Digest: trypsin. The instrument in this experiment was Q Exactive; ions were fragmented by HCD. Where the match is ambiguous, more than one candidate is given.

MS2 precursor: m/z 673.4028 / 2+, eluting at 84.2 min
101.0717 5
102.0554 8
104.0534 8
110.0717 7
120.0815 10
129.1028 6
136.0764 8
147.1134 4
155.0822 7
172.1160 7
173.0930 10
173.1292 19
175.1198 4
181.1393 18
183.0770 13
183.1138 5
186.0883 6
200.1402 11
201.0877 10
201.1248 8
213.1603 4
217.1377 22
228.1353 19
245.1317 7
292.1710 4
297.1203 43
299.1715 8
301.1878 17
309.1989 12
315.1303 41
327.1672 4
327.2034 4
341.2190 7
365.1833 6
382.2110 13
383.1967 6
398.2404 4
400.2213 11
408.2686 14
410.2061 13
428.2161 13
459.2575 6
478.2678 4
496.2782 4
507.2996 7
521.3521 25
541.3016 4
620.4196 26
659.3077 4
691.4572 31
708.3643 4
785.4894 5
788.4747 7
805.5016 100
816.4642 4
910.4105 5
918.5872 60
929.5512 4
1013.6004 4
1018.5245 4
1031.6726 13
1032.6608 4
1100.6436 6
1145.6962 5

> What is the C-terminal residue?
Arginine [R].

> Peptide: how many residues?
Length: 12 residues.

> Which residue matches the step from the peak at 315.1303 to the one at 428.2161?
The gap is 113.0858, which matches leucine or isoleucine (L/I), residue mass 113.0841.

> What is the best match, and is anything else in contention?
EANLLNAVIVQR[Label:13C(6)]
Match confidence: very high

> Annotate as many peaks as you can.
101.0717 imm Q, 102.0554 a1, 173.0930 a2, 181.1393 y1, 183.0770 b2-H2O, 186.0883 int(AN), 200.1402 int(NL-CO), 201.0877 b2, 213.1603 int(VI), 228.1353 int(NL), 292.1710 y2-NH3, 297.1203 b3-H2O, 299.1715 int(ANL), 309.1989 y2, 315.1303 b3, 341.2190 int(NLL), 398.2404 int(LNAV), 400.2213 a4, 408.2686 y3, 410.2061 b4-H2O, 428.2161 b4, 521.3521 y4, 541.3016 b5, 620.4196 y5, 691.4572 y6, 708.3643 b7-H2O, 788.4747 y7-NH3, 805.5016 y7, 918.5872 y8, 1031.6726 y9

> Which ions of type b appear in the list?
b2, b3, b4 and b5.

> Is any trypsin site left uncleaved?
Zero missed sites.